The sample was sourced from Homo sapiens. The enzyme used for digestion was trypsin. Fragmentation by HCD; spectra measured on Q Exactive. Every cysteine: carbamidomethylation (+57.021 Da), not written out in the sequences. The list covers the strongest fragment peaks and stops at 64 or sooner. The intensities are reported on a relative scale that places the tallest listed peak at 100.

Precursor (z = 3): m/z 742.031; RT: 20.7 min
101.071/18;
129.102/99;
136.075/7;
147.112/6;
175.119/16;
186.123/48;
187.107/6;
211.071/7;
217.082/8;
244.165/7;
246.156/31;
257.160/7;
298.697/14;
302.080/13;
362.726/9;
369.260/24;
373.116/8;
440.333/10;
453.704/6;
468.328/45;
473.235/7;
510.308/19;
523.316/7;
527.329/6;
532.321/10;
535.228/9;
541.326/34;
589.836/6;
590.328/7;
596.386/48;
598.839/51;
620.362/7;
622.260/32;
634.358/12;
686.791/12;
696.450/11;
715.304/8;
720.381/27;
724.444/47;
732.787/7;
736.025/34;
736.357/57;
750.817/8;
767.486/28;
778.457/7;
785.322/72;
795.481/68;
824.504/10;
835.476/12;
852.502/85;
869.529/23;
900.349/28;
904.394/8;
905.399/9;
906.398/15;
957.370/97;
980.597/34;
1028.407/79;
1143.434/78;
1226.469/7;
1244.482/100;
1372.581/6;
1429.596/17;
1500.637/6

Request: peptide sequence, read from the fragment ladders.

Since the precursor at m/z 742.031 has charge 3+, its neutral mass is 2223.071 Da.

y series, C-terminal residue first, counted from water plus a proton (19.018):
y1 175.119: +156.101 = R
y2 246.156: +71.037 = A
y4 535.228: +289.072 = tentatively C(+57.02) + E, order unknown
y5 622.260: +87.032 = S
y6 785.322: +163.062 = Y
y7 900.349: +115.027 = D
y8 957.370: +57.021 = G
y9 1028.407: +71.037 = A
y10 1143.434: +115.027 = D
y11 1244.482: +101.048 = T
y12 1372.581: +128.099 = K
y13 1429.596: +57.015 = G
y14 1500.637: +71.041 = A
Remainder from the last y ion to MH+: 723.44 = a stretch of undetermined residues

b series (read from the N-terminus; start 1.007, a proton):
b 369.260: +368.253 = a stretch of undetermined residues
b 468.328: +99.068 = V
b 596.386: +128.058 = Q
b 724.444: +128.058 = Q
b 795.481: +71.037 = A
b 852.502: +57.021 = G
b 980.597: +128.095 = K

The steps fix {368.253}VQQAGKTDAGDYS{289.072}AR, where a mass stands for residues that they leave open.

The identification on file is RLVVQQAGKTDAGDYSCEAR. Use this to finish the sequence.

RLV accounts for the 368.253 gap (calc. 368.254).
C[Carbamidomethyl]E accounts for the 289.072 gap (calc. 289.073).
Whole peptide: calculated 2223.070 Da, measured 2223.071.

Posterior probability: 99%
Identified fragments: 175.12 [y1] | 246.16 [y2] | 535.23 [y4] | 622.26 [y5] | 785.32 [y6] | 900.35 [y7] | 957.37 [y8] | 1028.41 [y9] | 1143.43 [y10] | 1244.48 [y11] | 1372.58 [y12] | 686.79 [y12(2+)] | 1429.60 [y13] | 715.30 [y13(2+)] | 1500.64 [y14] | 750.82 [y14(2+)] | 369.26 [b3] | 468.33 [b4] | 596.39 [b5] | 298.70 [b5(2+)] | 724.44 [b6] | 362.73 [b6(2+)] | 795.48 [b7] | 852.50 [b8] | 980.60 [b9] | 541.33 [b10(2+)] | 598.84 [b11(2+)] | 634.36 [b12(2+)] | 720.38 [b14(2+)] | 1226.47 [y11-18] | 778.46 [b7-17] | 835.48 [b8-17] | 532.32 [b10-18(2+)] | 589.84 [b11-18(2+)] | 590.33 [b11-17(2+)] | 440.33 [a4] | 696.45 [a6] | 767.49 [a7] | 824.50 [a8] | 736.03 [p-18(3+)] | 736.36 [p-17(3+)] | 186.12 [internal GK] | 217.08 [internal TD] | 257.16 [internal AGK] | 101.07 [immonium Q] | 136.08 [immonium Y]